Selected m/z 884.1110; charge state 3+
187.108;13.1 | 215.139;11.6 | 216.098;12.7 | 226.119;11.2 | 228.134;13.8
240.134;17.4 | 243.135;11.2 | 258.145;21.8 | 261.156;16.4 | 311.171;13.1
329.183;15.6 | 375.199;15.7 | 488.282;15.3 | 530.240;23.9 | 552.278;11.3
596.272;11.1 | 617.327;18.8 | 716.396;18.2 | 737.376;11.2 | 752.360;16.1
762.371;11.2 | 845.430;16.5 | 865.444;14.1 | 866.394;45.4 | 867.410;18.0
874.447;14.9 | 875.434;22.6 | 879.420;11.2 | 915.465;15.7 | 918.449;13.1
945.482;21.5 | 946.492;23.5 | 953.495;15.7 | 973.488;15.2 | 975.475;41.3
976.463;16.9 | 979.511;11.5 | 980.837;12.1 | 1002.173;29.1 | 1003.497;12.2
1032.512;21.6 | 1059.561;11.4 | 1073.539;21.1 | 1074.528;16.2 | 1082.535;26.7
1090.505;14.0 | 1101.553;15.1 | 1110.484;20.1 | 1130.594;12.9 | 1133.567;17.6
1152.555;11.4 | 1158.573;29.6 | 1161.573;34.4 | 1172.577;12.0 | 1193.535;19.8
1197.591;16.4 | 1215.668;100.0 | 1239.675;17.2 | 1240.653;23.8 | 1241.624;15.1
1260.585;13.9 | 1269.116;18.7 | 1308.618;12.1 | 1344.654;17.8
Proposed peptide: IGSAGTTINTFDKWGQQEVELNNK
Est. probability: 0.99
Mods: none; Chemical formula: C115H180N32O40; Calculated monoisotopic mass: 2649.3035 Da; Bond coverage: 16 of 23; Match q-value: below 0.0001; Source protein: Cysteine--tRNA ligase, cytoplasmic (100117013, A0A7M7G7S0); Taxon: Nasonia vitripennis; Order not shown by the fragments: G2-S3, G5-T6, T7-I8, T10-K13, N23-K24
Explained peaks: 216.098 = int(GSA) | 240.134 = b(3)-H2O | 258.145 = b(3) | 261.156 = y(2) | 311.171 = b(4)-H2O | 329.183 = b(4) | 375.199 = y(3) | 488.282 = y(4) | 617.327 = y(5) | 716.396 = y(6) | 845.430 = y(7) | 918.449 = y(15)^2 | 973.488 = y(8) | 975.475 = y(16)^2 | 1073.539 = y(18)-H2O^2 | 1082.535 = y(18)^2 | 1101.553 = y(9) | 1152.555 = y(20)-H2O^2 | 1158.573 = y(10) | 1161.573 = y(20)^2 | 1269.116 = y(23)^2 | 1344.654 = y(11)

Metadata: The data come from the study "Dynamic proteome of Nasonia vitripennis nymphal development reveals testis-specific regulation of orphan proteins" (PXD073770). Species sampled: Nasonia vitripennis. Digestion: trypsin. Instrument of acquisition: Q Exactive HF.